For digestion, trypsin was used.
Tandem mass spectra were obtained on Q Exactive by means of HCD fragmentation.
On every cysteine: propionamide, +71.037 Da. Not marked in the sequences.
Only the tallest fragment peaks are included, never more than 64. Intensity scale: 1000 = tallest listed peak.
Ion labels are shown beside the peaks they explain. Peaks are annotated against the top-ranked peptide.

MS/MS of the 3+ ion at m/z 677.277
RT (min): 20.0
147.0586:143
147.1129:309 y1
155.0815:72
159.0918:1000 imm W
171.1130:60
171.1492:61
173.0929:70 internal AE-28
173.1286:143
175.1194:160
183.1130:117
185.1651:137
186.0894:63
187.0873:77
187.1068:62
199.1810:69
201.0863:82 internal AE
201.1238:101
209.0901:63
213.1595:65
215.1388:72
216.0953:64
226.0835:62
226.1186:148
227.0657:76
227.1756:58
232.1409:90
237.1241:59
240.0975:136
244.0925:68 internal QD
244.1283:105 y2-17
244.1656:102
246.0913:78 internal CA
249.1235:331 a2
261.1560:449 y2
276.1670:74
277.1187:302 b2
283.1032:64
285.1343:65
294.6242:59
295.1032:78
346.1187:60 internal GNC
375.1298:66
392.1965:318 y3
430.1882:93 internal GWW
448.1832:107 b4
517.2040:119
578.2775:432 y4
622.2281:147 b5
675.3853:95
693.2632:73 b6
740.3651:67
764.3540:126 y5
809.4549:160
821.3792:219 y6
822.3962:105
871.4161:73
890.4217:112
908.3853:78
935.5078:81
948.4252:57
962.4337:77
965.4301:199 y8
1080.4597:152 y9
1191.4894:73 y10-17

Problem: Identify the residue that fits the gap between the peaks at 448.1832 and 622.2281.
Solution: Subtraction gives 174.0449, which matches the residue mass of cysteine (C) with propionamide (174.0463).

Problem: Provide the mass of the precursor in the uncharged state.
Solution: 2028.809 Da, from (m/z − 1.00728) × 3.

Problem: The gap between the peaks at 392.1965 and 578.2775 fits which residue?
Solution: That is a gap of 186.0810, so it matches tryptophan (W) (residue mass 186.0793).

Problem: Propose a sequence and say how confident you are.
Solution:
1. FEGNCAEQDGSGWWMNK, 0.99

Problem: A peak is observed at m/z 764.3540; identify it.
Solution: At m/z 764.3540: y5, corresponding to the last 5 residues (WWMNK), charge 1+.

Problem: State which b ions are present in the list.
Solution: b2, b4, b5 and b6.

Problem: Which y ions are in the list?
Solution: y1, y2, y3, y4, y5, y6, y8 and y9.

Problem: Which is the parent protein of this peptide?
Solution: Fibrinogen gamma chain (FGG, P02679), residues 348 to 364.